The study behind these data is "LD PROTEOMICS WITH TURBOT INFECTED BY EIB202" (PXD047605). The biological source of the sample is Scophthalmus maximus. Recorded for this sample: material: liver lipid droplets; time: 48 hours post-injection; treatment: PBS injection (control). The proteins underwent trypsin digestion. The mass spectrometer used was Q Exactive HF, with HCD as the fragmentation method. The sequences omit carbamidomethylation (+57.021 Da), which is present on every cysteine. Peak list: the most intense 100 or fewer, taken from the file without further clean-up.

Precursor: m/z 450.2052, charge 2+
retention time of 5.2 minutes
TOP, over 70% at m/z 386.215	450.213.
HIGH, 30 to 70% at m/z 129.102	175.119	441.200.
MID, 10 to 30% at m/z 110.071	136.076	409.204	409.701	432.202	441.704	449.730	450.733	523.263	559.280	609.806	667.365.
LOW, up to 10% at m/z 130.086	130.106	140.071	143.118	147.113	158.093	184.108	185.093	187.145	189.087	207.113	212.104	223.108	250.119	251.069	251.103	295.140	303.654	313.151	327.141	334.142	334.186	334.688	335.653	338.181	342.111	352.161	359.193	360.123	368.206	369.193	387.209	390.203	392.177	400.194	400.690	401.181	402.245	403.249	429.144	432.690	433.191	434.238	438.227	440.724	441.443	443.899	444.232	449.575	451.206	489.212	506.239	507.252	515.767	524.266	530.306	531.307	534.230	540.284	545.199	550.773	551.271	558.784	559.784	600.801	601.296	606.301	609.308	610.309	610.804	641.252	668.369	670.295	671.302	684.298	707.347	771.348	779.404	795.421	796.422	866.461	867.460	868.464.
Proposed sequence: QTM[+15.9949]NAYR
Assignment confidence: 99%
Calculated monoisotopic mass: 898.3967 Da; Cleavages seen: 5 of 6; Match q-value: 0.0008; Observed mass: 898.396 Da; Order taken from the database: N4-A5
Fragment matches:
| m/z | ion |
|---|---|
| 136.076 | imm. Y |
| 158.093 | y1-NH3 |
| 175.119 | y1 |
| 212.104 | b2-H2O |
| 303.654 | y5-CH4SO(2+) |
| 313.151 | b3-CH4SO |
| 327.141 | y5-NH3(2+) |
| 335.653 | y5(2+) |
| 338.181 | y2 |
| 360.123 | b3-NH3 |
| 441.200 | precursor-H2O(2+) |
| 441.704 | precursor-H2O(2+) iso1 |
| 506.239 | y4-NH3 |
| 523.263 | y4 |
| 524.266 | y4 iso1 |
| 545.199 | b5-NH3 |
| 606.301 | y5-CH4SO |
| 670.295 | y5 |
| 671.302 | y5 iso1 |
| 707.347 | y6-CH4SO |
| 771.348 | y6 |
Further peaks fit a co-eluting peptide: KTSYAQHQQVR (3+, m/z 449.24): y3 402.245, y4 530.306, y5 667.365, y6 795.421, y7 866.461